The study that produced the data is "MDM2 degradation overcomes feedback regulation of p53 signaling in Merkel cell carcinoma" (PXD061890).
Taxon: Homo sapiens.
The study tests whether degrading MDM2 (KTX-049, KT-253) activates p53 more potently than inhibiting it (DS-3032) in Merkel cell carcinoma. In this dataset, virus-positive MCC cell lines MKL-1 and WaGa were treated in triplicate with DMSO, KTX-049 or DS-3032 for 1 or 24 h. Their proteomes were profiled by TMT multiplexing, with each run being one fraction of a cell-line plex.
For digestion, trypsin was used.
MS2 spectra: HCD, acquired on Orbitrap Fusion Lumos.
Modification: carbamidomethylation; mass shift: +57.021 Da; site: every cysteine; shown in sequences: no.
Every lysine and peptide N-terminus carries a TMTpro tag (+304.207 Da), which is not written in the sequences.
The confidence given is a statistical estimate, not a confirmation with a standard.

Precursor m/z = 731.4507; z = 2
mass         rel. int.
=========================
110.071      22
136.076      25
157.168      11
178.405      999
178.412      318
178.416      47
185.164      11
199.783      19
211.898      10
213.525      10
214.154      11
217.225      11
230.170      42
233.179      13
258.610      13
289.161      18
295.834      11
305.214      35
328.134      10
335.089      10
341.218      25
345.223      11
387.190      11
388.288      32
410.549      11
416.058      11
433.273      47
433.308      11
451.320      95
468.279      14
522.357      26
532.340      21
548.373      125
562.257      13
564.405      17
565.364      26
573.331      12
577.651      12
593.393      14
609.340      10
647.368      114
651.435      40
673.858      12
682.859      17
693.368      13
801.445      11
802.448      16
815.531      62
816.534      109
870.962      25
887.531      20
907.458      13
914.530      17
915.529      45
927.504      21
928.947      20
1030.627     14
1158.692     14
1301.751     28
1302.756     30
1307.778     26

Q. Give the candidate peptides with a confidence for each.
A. QVDPGLPK [99%]

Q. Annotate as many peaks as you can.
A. tag ion = 305.214 | b1 = 433.273 | y1-H2O = 433.308 | y1 = 451.320 | b2 = 532.340 | y2 = 548.373 | b3 = 647.368 | b5 = 801.445 | y5 = 815.531 | b6 = 914.530

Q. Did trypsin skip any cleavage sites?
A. It has none.

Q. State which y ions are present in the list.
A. y1, y2 and y5.

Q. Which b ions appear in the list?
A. b1, b2, b3, b5 and b6.

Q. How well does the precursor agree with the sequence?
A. Theoretical m/z = 731.4497, thus error = +1.4 ppm.